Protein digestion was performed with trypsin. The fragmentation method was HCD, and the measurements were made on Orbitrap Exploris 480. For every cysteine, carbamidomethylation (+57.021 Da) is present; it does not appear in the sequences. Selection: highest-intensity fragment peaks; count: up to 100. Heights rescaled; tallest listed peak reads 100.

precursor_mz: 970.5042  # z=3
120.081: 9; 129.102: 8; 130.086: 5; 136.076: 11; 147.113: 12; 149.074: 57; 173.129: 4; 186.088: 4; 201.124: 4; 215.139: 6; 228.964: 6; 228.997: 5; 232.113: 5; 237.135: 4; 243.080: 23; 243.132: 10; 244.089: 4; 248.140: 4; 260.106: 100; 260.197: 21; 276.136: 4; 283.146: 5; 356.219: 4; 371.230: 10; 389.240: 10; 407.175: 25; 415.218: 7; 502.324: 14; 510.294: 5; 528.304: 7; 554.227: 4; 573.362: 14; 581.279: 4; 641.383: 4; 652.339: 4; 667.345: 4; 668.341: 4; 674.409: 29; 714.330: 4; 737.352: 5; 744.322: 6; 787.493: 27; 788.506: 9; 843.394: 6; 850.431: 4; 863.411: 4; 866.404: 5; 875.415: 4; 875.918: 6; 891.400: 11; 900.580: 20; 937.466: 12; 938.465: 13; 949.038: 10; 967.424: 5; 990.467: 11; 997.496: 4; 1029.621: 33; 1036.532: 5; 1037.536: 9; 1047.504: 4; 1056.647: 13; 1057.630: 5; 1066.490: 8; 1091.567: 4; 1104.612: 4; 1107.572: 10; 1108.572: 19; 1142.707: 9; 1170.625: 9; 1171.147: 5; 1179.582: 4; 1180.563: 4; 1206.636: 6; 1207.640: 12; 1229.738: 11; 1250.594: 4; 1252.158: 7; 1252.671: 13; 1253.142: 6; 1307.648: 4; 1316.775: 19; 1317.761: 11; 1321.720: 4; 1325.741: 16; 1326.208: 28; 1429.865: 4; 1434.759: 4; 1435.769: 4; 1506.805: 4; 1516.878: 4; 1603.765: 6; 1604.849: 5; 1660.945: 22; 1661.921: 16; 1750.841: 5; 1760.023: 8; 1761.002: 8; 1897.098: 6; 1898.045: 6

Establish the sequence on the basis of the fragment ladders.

Precursor (3+) at m/z 970.5042: neutral mass 2908.491 Da.

The y series goes from the C-terminus, and its starting value is water plus a proton (19.018):
y1 147.113: +128.095 = K
y2 260.197: +113.084 = L/I
y3 389.240: +129.043 = E
y4 502.324: +113.084 = L/I
y5 573.362: +71.038 = A
y6 674.409: +101.047 = T
y7 787.493: +113.084 = L/I
y8 900.580: +113.087 = L/I
y9 1029.621: +129.041 = E
y10 1142.707: +113.086 = L/I
y11 1229.738: +87.031 = S
y12 1316.775: +87.037 = S
y13 1429.865: +113.090 = L/I
y14 1516.878: +87.013 = S
y16 1660.945: +144.067 = a mass that would fit G + S
y17 1760.023: +99.078 = V
What is left from the last y ion to MH+: 1149.48 = a gap of unknown composition

Here is the b series, read from the N-terminus and starting from a proton (1.007):
b2 260.106: +259.099 = a mass that would fit C(+57.02) + V, or M + Q
b3 407.175: +147.069 = F

Between the cleavages of b 407.175 and y 1760.023, by the precursor mass: 743.31 = a gap of unknown composition

Reading, N- to C-terminus: <259.099>F<743.31>V<144.067>SLSSLELLTALELK (unresolved stretches are given as masses). L = Leu or Ile.

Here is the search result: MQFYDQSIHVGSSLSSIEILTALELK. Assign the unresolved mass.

MQ weighs 259.099, for the gap of 259.099.
YDQSIH weighs 743.324, for the gap of 743.31.
GS weighs 144.053, for the gap of 144.067.
The peptide's calculated mass is 2908.489 Da.

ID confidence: almost certain
Explained peaks:
120.081: imm. F
129.102: y1-H2O
130.086: y1-NH3
136.076: imm. Y
147.113: y1
173.129: internal SI-CO
201.124: internal SI
215.139: internal LT
232.113: a2
237.135: internal HV
243.080: b2-NH3
243.132: internal IE
248.140: internal QF-CO
260.106: b2
260.197: y2
276.136: internal QF
356.219: internal IEI
371.230: y3-H2O
389.240: y3
407.175: b3
415.218: internal TALE
502.324: y4
554.227: internal QFYD
573.362: y5
674.409: y6
787.493: y7
900.580: y8
949.038: y18^2+
1029.621: y9
1104.612: y21-NH3^2+
1142.707: y10
1170.625: y22^2+
1229.738: y11
1252.158: y23^2+
1316.775: y12
1429.865: y13
1516.878: y14
1660.945: y16
1760.023: y17